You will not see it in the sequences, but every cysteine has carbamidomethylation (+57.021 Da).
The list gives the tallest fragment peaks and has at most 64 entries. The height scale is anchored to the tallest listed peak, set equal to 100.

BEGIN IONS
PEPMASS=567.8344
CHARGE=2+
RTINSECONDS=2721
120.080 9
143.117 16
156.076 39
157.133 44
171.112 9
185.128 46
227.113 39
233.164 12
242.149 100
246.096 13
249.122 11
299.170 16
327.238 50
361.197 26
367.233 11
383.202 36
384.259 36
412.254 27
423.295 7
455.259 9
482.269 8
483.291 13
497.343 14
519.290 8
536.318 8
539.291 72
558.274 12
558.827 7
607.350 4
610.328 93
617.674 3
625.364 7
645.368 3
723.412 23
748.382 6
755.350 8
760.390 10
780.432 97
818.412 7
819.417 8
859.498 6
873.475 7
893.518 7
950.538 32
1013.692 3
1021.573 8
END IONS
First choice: LAGLGLAGVGVAH
Estimated confidence: secure, 99%
Other candidates: -
Modifications: none; Chemical formula: C51H87N15O14; Monoisotopic mass: 1133.6557 Da; Matched intensity: 73%; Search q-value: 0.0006; Observed mass: 1133.654 Da; Stretches of unproven order: G10-V11
Matched peaks:
int(GL-CO) 143.117
y1 156.076
a2 157.133
int(GL) 171.112
b2 185.128
y2 227.113
b3 242.149
int(AGLG) 299.170
y4 383.202
a5 384.259
b5 412.254
y5 482.269
y6 539.291
precursor-H2O++ 558.827
y7 610.328
y8 723.412
y9 780.432
y10 893.518
y11 950.538
y12 1021.573

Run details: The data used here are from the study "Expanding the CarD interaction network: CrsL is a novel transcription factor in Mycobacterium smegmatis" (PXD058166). Organism(s): Mycolicibacterium smegmatis. The proteins underwent trypsin digestion. Peptides were fragmented with HCD and the spectra were recorded on Orbitrap Fusion Lumos.